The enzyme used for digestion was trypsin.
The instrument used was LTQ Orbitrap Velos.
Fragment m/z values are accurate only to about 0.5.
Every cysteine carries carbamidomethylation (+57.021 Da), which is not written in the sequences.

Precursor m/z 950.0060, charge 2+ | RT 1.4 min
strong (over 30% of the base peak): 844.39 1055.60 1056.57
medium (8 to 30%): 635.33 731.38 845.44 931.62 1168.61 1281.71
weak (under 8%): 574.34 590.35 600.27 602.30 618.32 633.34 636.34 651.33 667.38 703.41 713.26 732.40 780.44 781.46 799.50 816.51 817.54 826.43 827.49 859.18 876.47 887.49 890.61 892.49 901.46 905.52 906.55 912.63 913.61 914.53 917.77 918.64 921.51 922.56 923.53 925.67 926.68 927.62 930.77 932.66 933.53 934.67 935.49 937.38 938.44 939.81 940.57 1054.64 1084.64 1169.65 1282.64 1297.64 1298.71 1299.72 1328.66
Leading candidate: LEM[Oxidation]DILIPAALEGQITR 90%
Error: -11.0 ppm | Matched intensity: 63% | Bond coverage: 5 of 16 | Precursor neutral mass: 1897.997 Da
Identified fragments: 574.34 (y5), 590.35 (a5), 600.27 (b5-H2O), 618.32 (b5), 731.38 (b6), 732.40 (b6 M+1), 826.43 (b7-H2O), 827.49 (b7-H2O M+1), 844.39 (b7), 845.44 (b7 M+1), 887.49 (y8), 940.57 (y9-H2O), 1055.60 (y10), 1056.57 (y10 M+1), 1168.61 (y11), 1169.65 (y11 M+1), 1281.71 (y12), 1282.64 (y12 M+1)